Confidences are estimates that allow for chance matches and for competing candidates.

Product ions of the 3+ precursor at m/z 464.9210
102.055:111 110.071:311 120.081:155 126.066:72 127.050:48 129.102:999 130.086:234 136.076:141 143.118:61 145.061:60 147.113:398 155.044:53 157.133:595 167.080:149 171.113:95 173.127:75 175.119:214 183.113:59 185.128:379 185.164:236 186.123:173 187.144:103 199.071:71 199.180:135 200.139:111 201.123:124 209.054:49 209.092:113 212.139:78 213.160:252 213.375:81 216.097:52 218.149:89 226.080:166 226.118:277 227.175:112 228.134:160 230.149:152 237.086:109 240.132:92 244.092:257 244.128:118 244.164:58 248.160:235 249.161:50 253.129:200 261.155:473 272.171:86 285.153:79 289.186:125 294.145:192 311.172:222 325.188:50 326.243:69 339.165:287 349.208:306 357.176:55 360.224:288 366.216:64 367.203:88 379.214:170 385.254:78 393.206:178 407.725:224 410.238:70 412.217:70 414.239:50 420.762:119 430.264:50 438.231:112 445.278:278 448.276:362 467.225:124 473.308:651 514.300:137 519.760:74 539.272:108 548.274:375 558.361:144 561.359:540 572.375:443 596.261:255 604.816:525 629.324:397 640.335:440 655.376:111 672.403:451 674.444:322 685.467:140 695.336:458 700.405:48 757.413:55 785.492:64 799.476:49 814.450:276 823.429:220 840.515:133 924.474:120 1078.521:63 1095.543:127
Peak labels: y1 (175.119) | y3 (467.225) | y4 (596.261) | y5 (695.336) | y6 (823.429) | y6^2 (412.217) | y7 (924.474) | y8^2 (519.760) | y9 (1095.543) | y9^2 (548.274) | y10^2 (604.816) | y11^2 (640.335) | b2 (185.128) | y5-H2O^2 (339.165) | y9-NH3 (1078.521) | y9-H2O^2 (539.272) | a2 (157.133) | internal-LGN (285.153) | imm. E (102.055) | imm. Y (136.076)
Ranking:
1) IALGNTKVEYER	near certain
PTMs: none
Mass error: +0.2 ppm
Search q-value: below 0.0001
Neutral mass: 1391.741 Da

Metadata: Sample: Maribacter sp. MAR_2009_72. Experimental condition: strain: MAR_2009_72 (DSM 29384); material: cells; medium: HaHa_100V with 0.3 g/L casamino acids; treatment: galactose; dose: 2 g/L; time: harvest at OD600 0.25. The peptides result from digestion with trypsin. Run on Q Exactive HF, fragmented with HCD.